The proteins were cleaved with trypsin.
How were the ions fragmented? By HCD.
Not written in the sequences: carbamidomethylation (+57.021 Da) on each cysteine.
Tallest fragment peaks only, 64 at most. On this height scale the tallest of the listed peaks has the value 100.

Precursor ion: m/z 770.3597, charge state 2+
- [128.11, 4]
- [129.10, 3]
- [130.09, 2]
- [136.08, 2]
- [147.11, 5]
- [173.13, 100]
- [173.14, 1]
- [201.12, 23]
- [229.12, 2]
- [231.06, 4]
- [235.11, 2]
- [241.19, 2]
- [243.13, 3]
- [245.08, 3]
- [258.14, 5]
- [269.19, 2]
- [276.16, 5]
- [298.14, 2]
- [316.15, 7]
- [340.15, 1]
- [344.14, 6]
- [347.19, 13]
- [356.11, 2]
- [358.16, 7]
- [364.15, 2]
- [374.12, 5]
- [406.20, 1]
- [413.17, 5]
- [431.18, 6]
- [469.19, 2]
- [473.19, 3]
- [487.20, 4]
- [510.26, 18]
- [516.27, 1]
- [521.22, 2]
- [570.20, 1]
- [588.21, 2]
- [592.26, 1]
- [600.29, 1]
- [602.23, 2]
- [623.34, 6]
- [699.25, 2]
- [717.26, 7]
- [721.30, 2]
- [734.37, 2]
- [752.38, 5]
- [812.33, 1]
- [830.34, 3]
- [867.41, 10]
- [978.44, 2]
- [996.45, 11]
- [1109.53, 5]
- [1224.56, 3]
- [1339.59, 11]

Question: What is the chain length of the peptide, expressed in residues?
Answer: The peptide is 13 residues long.

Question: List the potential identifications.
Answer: {"SIDDLEDELYAQ(deam)K": "very high, 99%"}

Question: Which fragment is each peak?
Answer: 129.10 y1-H2O, 130.09 y1-NH3, 136.08 Y immonium, 147.11 y1, 173.13 a2, 201.12 b2, 229.12 ID internal, 231.06 DD internal, 235.11 YA internal, 243.13 LE internal, 245.08 ED internal, 258.14 y2-H2O, 276.16 y2, 298.14 b3-H2O, 316.15 b3, 340.15 DLE-H2O internal, 344.14 IDD internal, 347.19 y3, 356.11 EDE-H2O internal, 358.16 DLE internal, 364.15 YAQ(deam) internal, 374.12 EDE internal, 406.20 ELY internal, 413.17 b4-H2O, 431.18 b4, 473.19 DDLE internal, 487.20 LEDE internal, 510.26 y4, 521.22 DELY internal, 623.34 y5, 734.37 y6-H2O, 752.38 y6, 867.41 y7, 978.44 y8-H2O, 996.45 y8, 1109.53 y9, 1224.56 y10, 1339.59 y11

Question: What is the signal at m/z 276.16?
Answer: The annotation at m/z 276.16 is y2, which stands for the last 2 residues (QK), charge 1+.

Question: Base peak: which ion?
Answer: The peak at m/z 173.13 comes from a2, that is, the first 2 residues (SI), charge 1+, minus CO.

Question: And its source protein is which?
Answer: Tropomyosin alpha-1 chain (TPM1, P09493), residues 252 to 264.

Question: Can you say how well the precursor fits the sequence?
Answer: The m/z calculates to 770.3567, so the error is +3.9 ppm.